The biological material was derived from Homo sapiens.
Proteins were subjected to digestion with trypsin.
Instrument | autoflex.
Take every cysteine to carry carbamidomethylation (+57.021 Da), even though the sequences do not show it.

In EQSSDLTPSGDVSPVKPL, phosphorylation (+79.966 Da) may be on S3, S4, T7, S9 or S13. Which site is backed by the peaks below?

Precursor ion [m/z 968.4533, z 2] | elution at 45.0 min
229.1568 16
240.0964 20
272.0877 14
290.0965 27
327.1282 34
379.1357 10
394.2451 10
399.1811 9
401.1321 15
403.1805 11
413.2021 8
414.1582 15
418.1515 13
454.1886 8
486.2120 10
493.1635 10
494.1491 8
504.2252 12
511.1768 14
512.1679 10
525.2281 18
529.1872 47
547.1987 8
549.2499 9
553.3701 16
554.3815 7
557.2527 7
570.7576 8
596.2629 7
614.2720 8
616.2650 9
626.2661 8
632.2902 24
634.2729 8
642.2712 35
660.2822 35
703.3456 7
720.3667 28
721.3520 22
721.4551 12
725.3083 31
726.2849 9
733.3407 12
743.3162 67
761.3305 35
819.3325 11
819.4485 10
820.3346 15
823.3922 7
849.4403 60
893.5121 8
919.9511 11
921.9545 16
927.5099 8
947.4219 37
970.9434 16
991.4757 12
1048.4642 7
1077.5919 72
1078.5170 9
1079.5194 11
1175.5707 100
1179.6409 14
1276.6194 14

site: S13 | peptide: EQSSDLTPSGDVS[Phospho]PVKPL. y6 at 720.3667 and y9 at 991.4757 will fit S13 but will not fit S9. When tested against y6 at 720.3667, b7 at 761.3305 and y11 at 1175.5707, the placement at S13 holds and the placement at T7 does not. What is seen for b6 at 660.2822, b7 at 761.3305 and y11 at 1175.5707 fits S13 and does not fit S4.

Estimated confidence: 99%
What each peak is:
| m/z | ion |
|---|---|
| 229.16 | y2 |
| 240.10 | b2-H2O |
| 272.09 | internal SSD-H2O |
| 290.10 | internal SSD |
| 327.13 | b3-H2O |
| 403.18 | internal SSDL |
| 414.16 | b4-H2O |
| 529.19 | b5-H2O |
| 547.20 | b5 |
| 553.37 | y5 |
| 632.29 | a6 |
| 642.27 | b6-H2O |
| 660.28 | b6 |
| 703.35 | y6-NH3 |
| 720.37 | y6 |
| 721.46 | y7-H3PO4 |
| 733.34 | a7 |
| 743.32 | b7-H2O |
| 761.33 | b7 |
| 893.51 | y9-H3PO4 |
| 991.48 | y9 |
| 1077.59 | y11-H3PO4 |
| 1078.52 | y10 |
| 1079.52 | y10+i |
| 1175.57 | y11 |
| 1276.62 | y12 |